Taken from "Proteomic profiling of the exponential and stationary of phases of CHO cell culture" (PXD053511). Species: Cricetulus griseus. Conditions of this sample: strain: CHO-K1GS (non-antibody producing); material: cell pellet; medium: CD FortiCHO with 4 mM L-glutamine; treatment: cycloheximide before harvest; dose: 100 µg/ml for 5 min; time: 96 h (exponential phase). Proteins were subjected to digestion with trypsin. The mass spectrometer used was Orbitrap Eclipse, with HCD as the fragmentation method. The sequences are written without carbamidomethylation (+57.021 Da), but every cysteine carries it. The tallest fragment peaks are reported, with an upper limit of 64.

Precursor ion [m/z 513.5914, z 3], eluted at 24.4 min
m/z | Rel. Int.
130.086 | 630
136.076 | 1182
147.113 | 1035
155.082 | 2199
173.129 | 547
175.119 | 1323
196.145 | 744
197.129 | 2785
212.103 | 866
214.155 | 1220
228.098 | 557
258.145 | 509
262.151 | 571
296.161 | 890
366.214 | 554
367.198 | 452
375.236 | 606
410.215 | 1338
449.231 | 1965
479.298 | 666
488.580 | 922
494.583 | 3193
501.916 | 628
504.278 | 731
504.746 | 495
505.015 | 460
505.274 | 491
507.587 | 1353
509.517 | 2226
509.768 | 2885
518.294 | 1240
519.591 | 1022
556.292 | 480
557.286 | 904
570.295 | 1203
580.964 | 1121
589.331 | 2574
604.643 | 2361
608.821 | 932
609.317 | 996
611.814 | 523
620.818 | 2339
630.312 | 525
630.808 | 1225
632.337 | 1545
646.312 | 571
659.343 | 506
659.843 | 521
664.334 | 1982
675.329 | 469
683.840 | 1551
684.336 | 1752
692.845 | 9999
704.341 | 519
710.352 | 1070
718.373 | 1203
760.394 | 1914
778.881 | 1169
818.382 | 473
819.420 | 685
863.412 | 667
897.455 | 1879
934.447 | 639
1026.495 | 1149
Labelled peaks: b2 155.082; y1 175.119; b3 212.103; y2 262.151; y3 375.236; y7(2+) 449.231; y13(3+) 494.583; y4 504.278; y8-18(2+) 504.746; precursor-18(3+) 507.587; y9(2+) 570.295; y10-18(2+) 611.814; y10(2+) 620.818; b12-18(2+) 630.312; y5 632.337; y11(2+) 664.334; y12-18(2+) 683.840; y12-17(2+) 684.336; y12(2+) 692.845; y6 760.394; y7 897.455; y8 1026.495
Rank 1: GPGSTLEHQQEISR
Certainty: 99%
Mods: none | Explained intensity: 49% | Cleavages seen: 13 of 13 | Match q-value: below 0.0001 | Order taken from the database: none
Likely interfering peptide: QIAAIHKDLEDTEANKEK [z=4] - y1 147.113; y4 518.294; y5 589.331; y6 718.373; y7 819.420; y8 934.447